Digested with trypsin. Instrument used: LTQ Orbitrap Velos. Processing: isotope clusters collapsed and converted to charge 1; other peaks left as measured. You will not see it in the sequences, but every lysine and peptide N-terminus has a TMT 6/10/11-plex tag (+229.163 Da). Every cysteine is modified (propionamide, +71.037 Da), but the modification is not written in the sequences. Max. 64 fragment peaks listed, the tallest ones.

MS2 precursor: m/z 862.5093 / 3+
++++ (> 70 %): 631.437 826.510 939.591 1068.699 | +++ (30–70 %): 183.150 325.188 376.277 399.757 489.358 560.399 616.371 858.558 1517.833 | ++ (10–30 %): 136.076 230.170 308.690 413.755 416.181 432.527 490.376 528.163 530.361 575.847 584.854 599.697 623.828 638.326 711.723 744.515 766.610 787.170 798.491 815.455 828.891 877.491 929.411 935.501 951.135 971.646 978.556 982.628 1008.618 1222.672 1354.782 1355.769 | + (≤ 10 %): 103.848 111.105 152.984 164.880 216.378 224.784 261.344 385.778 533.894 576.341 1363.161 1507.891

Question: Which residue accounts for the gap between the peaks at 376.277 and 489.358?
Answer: A residue mass of 113.084, that of leucine or isoleucine (L/I), matches the observed gap of 113.081.

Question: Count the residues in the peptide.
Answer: The peptide has 19 residues.

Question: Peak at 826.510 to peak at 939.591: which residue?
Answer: Here the gap is 113.081, a match for leucine or isoleucine (L/I) with its residue mass of 113.084.

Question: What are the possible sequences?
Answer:
- VLCPIIQTADYPINLAAIK [very high, 99%]

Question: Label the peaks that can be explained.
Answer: 136.076 immonium Y, 230.170 tag ion, 325.188 PIN internal, 376.277 y1, 416.181 QTAD internal, 489.358 y2, 560.399 y3, 616.371 b3, 631.437 y4, 744.515 y5, 815.455 y13-NH3²⁺, 826.510 b5, 858.558 y6, 939.591 b6, 971.646 y7, 1068.699 y8, 1354.782 b10, 1517.833 b11

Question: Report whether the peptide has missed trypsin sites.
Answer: Zero missed sites.

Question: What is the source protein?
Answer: CLIP-associating protein 1 (Clasp1, Q80TV8), residues 1423 to 1441 (not unique: other genes encoding it, 1).

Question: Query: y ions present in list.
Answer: y1, y2, y3, y4, y5, y6, y7 and y8.

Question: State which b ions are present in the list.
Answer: b3, b5, b6, b10 and b11.